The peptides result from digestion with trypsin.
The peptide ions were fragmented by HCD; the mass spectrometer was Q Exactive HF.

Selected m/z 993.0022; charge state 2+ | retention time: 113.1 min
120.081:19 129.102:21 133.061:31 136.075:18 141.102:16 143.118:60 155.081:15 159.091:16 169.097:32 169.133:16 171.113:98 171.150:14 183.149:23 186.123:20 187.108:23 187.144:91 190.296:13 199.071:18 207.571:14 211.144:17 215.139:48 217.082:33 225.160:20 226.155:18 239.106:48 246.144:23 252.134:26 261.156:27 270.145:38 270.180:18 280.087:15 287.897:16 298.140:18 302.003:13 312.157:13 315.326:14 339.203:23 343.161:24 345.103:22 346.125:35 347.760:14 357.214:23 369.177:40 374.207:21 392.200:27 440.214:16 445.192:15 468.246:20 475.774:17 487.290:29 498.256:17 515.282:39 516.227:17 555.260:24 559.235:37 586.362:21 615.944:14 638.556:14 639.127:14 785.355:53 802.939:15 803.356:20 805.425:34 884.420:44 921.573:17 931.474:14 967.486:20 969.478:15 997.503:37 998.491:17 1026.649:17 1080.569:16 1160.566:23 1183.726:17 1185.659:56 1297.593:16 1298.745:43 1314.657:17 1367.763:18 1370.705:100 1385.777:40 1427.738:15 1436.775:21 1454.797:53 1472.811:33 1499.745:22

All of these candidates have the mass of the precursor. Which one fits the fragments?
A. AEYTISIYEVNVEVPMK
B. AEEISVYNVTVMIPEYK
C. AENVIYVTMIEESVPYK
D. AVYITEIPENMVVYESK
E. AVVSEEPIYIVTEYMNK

E, sequence AVVSEEPIYIVTEYMNK. Matching the b and y ions to the spectrum gives 0 for A, 0 for B, 0 for C, 2 for D and 12 for E.

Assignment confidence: very strong, 99%
Explained peaks: 129.102 (y1-H2O), 136.075 (Imm-Y), 143.118 (a2), 171.113 (b2), 261.156 (y2), 270.180 (b3), 339.203 (b4-H2O), 346.125 (int SEE), 357.214 (b4), 374.207 (int PIY), 392.200 (y3), 445.192 (int VSEE), 468.246 (b5-H2O), 487.290 (int PIYI), 555.260 (y4), 586.362 (int PIYIV), 785.355 (y6), 884.420 (y7), 997.503 (y8), 1160.566 (y9), 1370.705 (y11), 1499.745 (y12)